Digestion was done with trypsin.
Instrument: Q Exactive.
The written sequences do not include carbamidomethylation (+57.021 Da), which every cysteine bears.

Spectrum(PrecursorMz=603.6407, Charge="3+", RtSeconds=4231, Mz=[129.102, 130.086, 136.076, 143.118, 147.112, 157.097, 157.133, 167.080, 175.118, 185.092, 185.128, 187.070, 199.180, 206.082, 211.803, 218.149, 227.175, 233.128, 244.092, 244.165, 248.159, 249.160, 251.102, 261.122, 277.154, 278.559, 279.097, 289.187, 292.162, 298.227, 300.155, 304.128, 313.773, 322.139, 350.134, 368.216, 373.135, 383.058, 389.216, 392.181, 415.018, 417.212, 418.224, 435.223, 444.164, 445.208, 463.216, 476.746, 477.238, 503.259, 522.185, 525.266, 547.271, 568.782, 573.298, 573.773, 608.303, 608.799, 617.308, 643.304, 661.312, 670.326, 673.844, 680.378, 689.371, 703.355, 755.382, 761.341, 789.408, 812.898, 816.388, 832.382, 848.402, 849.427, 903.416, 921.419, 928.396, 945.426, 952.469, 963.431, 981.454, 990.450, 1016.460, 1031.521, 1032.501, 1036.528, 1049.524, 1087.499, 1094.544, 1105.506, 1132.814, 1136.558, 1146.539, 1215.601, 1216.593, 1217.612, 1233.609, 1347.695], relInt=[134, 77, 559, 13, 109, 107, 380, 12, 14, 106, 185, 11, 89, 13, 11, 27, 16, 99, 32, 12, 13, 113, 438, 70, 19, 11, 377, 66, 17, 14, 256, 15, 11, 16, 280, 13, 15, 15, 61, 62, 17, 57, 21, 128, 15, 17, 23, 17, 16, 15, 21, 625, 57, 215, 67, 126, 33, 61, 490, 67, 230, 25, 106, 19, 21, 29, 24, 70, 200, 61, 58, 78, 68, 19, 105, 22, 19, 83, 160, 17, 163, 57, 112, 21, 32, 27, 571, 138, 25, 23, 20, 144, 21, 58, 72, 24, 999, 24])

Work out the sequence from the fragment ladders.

For the precursor at m/z 603.6407 in charge state 3+, the neutral mass is 1807.900 Da.

y-ion ladder, read starting at the C-terminus, from H2O plus a proton (19.018):
y1 147.112: +128.094 = K
y2 218.149: +71.037 = A
y3 289.187: +71.038 = A
y4 418.224: +129.037 = E
y5 547.271: +129.047 = E
y6 661.312: +114.041 = N
y7 789.408: +128.096 = K
y8 952.469: +163.061 = Y
y9 1049.524: +97.055 = P
y10 1136.558: +87.034 = S
y11 1233.609: +97.051 = P
Difference between MH+ and the last y ion: 575.30 = a gap, not read here

b series read N-terminus first; origin at a proton (1.007):
b2 185.128: +184.121 = maybe A + L/I; order not shown
b3 300.155: +115.027 = D
b4 463.216: +163.061 = Y

From b 463.216, y 1233.609 and the neutral mass: 113.09 = L/I

Putting the steps together: <gap 184.121>DYLPSPYKNEEAAK. This is not a full sequence. Read L as L or I.

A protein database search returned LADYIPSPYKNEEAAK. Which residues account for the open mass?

LA accounts for the 184.121 gap (calc. 184.121).
Total: 1807.899 Da calculated, 1807.900 Da from the precursor.

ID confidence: 0.99
Fragment matches:
129.10	y1-H2O
130.09	y1-NH3
136.08	imm Y
147.11	y1
157.10	int. PS-CO
157.13	a2
167.08	int. PS-H2O
185.09	int. PS
185.13	b2
187.07	int. AD
218.15	y2
233.13	int. PY-CO
244.09	int. NE
249.16	int. YI-CO
251.10	int. DY-CO
261.12	int. PY
277.15	int. YI
279.10	int. DY
289.19	y3
300.16	b3
350.13	int. ADY
373.14	int. NEE
389.22	int. PYK
392.18	int. DYI
418.22	y4
435.22	a4
445.21	b4-H2O
463.22	b4
503.26	int. PYKN
525.27	y9²⁺
547.27	y5
568.78	y10²⁺
573.30	int. PSPYK
608.30	y11-H2O²⁺
608.80	y11-NH3²⁺
617.31	y11²⁺
643.30	y6-H2O
661.31	y6
673.84	y12²⁺
755.38	y13²⁺
761.34	int. PYKNEE
789.41	y7
812.90	y14²⁺
952.47	y8
1031.52	y9-H2O
1032.50	y9-NH3
1049.52	y9
1136.56	y10
1215.60	y11-H2O
1216.59	y11-NH3
1233.61	y11